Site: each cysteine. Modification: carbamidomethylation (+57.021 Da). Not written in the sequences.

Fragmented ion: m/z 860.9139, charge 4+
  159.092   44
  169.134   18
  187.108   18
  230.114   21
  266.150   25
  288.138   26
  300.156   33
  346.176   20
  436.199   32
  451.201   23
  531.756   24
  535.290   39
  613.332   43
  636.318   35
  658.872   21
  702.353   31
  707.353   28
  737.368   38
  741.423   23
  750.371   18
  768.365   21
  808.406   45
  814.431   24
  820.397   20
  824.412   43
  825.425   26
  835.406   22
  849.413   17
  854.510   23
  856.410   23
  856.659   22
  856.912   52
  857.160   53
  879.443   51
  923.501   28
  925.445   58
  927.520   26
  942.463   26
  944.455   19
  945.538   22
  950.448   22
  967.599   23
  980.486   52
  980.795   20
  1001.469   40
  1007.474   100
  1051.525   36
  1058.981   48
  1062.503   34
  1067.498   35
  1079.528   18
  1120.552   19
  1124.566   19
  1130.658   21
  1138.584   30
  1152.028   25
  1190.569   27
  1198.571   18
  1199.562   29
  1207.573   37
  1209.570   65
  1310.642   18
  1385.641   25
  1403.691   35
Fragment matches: no ion series assigned
Possible identities: unknown
Measured neutral mass: 3439.626 Da

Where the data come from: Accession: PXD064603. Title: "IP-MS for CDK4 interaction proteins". Material from Homo sapiens was analysed. Experimental condition: strain: HEK-293T; material: cells; genotype: Flag-CDK4 overexpression; treatment: anti-Flag immunoprecipitation; time: 48 h after transfection; extract: Flag M2-agarose pull-down, SDS-PAGE. Peptides were generated by digestion with trypsin. The instrument was Orbitrap Fusion Lumos, and the fragmentation method was HCD.